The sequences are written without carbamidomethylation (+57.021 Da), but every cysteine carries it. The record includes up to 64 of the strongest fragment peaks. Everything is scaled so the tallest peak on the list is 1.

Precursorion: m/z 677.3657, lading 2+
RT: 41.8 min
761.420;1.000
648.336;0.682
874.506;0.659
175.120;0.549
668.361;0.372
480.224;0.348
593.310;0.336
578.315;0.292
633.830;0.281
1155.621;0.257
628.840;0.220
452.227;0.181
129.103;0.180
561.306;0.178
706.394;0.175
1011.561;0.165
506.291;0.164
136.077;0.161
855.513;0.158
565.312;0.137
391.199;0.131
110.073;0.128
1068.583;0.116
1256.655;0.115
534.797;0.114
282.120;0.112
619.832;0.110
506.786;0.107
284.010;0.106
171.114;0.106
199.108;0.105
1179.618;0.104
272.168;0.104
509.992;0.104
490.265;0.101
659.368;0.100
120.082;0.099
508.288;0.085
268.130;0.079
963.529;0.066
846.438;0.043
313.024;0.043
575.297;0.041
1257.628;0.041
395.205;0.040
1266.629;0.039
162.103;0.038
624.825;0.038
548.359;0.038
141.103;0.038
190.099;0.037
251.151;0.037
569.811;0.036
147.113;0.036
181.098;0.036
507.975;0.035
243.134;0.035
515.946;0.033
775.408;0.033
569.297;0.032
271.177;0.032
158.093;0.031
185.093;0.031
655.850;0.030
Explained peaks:
| m/z | ion |
|---|---|
| 175.120 | y1 +R |
| 391.199 | y3 +TN(+0.98) |
| 490.265 | y4 +V |
| 561.306 | y5 +A |
| 648.336 | y6 +S |
| 761.420 | y7 +L |
| 874.506 | y8 +L |
| 1011.561 | y9 +H |
| 506.291 | y9 2+ |
| 1068.583 | y10 +G |
| 534.797 | y10 2+ |
| 1155.621 | y11 +S |
| 578.315 | y11 2+ |
| 1256.655 | y12 +T |
| 628.840 | y12 2+ |
| 199.108 | b2 +PT |
| 480.224 | b5 +SGH |
| 593.310 | b6 +L |
| 706.394 | b7 +L |
| 963.529 | b10 +SAV |
| 1179.618 | b12 +TN(+0.98) |
| 158.093 | y1-NH3 |
| 619.832 | y12-H2O 2+ |
| 181.098 | b2-H2O |
| 268.130 | b3-H2O |
| 575.297 | b6-H2O |
| 775.408 | b8-H2O |
| 171.114 | a2 |
| 452.227 | a5 |
| 565.312 | a6 |
| 668.361 | precursor-H2O 2+ |
| 251.151 | internal HL |
| 282.120 | internal SGH |
| 395.205 | internal SGHL |
| 110.073 | immonium H |
Proposed sequence: PTSGHLLSAVTN(+0.98)R
Probability correct: 99%
Runners-up: -
Molecular formula: C57H96N18O20
Precursor mass error: +8.9 ppm
Intensity explained: 77%
Backbone bonds with an ion: 11 of 12
From protein: Leucine-rich repeat transmembrane neuronal protein 1 (LRRTM1, Q86UE6)
Precursor neutral mass: 1352.717 Da

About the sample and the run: Sample origin: Homo sapiens. Spectra were acquired by HCD fragmentation.